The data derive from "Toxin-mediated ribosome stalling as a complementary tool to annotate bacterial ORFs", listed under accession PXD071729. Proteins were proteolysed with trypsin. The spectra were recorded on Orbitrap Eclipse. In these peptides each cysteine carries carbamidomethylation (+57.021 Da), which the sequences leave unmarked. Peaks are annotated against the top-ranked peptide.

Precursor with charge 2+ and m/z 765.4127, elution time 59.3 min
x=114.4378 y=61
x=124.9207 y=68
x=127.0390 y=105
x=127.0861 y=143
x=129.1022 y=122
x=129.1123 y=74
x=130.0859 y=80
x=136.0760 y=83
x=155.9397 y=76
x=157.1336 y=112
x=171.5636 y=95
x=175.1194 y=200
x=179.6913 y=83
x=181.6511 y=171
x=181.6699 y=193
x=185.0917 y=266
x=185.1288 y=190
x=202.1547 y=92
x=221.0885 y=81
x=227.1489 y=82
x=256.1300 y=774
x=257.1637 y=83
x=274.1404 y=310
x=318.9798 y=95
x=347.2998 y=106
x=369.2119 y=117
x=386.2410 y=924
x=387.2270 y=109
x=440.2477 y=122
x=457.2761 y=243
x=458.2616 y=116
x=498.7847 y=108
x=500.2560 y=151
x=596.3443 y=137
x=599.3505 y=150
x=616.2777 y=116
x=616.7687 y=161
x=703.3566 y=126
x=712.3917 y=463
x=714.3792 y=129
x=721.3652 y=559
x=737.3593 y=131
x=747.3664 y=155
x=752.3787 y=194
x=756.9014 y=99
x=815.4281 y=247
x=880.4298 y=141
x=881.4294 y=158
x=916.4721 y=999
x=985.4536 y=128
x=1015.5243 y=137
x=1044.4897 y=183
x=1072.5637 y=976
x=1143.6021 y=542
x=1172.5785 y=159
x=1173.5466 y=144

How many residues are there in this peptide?
It contains 17 residues.

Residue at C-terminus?
The residue is lysine (K).

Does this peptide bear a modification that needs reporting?
No, none to report.

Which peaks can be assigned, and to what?
129.1022 [y1-18] | 130.0859 [y1-17] | 157.1336 [int AL-28] | 185.0917 [b2-18] | 185.1288 [int AL] | 256.1300 [b3-18] | 274.1404 [b3] | 369.2119 [b4-18] | 386.2410 [y4] | 387.2270 [b4] | 440.2477 [b5-18] | 457.2761 [y5] | 458.2616 [b5] | 596.3443 [b7-18] | 599.3505 [y7] | 714.3792 [y8] | 756.9014 [precursor-17^2] | 815.4281 [y9] | 916.4721 [y10] | 1072.5637 [y12] | 1143.6021 [y13]

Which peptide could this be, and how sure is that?
TTALAGVTTDAAAPAAK
Confidence: 0.99

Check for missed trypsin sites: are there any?
None were missed.

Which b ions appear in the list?
b3, b4 and b5.

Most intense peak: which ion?
For m/z 916.4721, the assignment is y10: the last 10 residues (TTDAAAPAAK), charge 1+.